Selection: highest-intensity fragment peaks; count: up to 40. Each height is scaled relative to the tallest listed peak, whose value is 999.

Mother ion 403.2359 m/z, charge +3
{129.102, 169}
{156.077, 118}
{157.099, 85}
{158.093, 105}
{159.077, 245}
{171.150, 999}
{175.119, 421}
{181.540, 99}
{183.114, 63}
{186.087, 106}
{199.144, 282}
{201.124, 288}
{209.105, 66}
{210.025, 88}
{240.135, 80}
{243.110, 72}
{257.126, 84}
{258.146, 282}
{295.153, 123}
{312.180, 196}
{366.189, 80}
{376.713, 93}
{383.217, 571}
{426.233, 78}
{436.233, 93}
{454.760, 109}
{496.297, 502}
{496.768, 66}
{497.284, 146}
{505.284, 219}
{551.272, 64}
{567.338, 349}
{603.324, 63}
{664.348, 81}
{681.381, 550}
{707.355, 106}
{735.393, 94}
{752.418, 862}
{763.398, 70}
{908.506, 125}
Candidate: VVTGVANALAHR
Reliability: 99%
Next best: none close
Precursor mass error: +2.1 ppm; Intensity explained: 88%; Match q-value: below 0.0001; Protein: Hemoglobin fetal subunit beta (P02081); Neutral mass: 1206.686 Da; Order not shown by the fragments: G4-V5
Annotated peaks:
y1+	175.119
y2+	312.180
y3+	383.217
y4+	496.297
y5+	567.338
y6+	681.381
y7+	752.418
y7++	376.713
y9+	908.506
y9++	454.760
y10++	505.284
b2+	199.144
y1-NH3+	158.093
y2-NH3+	295.153
y3-NH3+	366.189
y6-NH3+	664.348
y7-NH3+	735.393
y10-NH3++	496.768
a2+	171.150
internal-GV-CO	129.102
internal-GV	157.099
internal-TG	159.077
internal-VT-H2O	183.114
internal-AN	186.087
internal-VT	201.124
internal-AH	209.105
internal-VTG-H2O	240.135
internal-ANA	257.126
internal-VTG	258.146

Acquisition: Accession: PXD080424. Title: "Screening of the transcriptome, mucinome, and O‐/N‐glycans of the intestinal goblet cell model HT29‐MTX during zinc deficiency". Species: Homo sapiens. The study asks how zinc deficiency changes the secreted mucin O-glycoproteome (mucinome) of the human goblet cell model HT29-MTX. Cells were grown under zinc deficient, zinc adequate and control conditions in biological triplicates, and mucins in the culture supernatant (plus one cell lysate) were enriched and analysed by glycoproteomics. Cleavage enzyme: trypsin. Peptides were fragmented with HCD and the spectra were recorded on Orbitrap Eclipse.